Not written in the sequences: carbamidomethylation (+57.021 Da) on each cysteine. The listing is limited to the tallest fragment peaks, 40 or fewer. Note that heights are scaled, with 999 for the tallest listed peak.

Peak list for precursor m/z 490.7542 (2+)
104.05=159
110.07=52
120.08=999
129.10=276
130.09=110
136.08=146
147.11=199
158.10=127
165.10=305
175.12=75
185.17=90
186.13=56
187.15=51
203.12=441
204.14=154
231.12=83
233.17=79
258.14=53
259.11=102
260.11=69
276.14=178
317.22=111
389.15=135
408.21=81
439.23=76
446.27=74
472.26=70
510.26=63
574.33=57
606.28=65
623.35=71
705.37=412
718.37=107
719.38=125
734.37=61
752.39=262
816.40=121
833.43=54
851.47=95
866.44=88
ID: FQMQEIGK
P(correct): 99%
Close rivals: none
Mods: none
Theoretical neutral mass: 979.4797 Da
Mass error: +14.4 ppm
Intensity explained: 56%
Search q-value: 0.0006
Precursor neutral mass: 979.494 Da
Order not fixed by the main ion series: none
Labelled peaks:
104.05=159 imm. M
110.07=52 n/a
120.08=999 imm. F
129.10=276 y1-H2O
130.09=110 y1-NH3
136.08=146 n/a
147.11=199 y1
158.10=127 n/a
165.10=305 n/a
175.12=75 n/a
185.17=90 n/a
186.13=56 y2-H2O
187.15=51 n/a
203.12=441 n/a
204.14=154 y2
231.12=83 n/a
233.17=79 n/a
258.14=53 n/a
259.11=102 b2-NH3
260.11=69 int(QM)
276.14=178 b2
317.22=111 y3
389.15=135 int(MQE)
408.21=81 y7-H2O++
439.23=76 n/a
446.27=74 y4
472.26=70 n/a
510.26=63 n/a
574.33=57 y5
606.28=65 n/a
623.35=71 n/a
705.37=412 y6
718.37=107 n/a
719.38=125 n/a
734.37=61 n/a
752.39=262 n/a
816.40=121 y7-NH3
833.43=54 y7
851.47=95 n/a
866.44=88 n/a

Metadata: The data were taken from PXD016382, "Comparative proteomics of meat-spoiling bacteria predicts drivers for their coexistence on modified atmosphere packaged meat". Sample details: material: bacterial cells; medium: meat simulation medium; time: exponential growth phase. Protease: trypsin. Fragmentation by HCD; spectra measured on Q Exactive HF-X.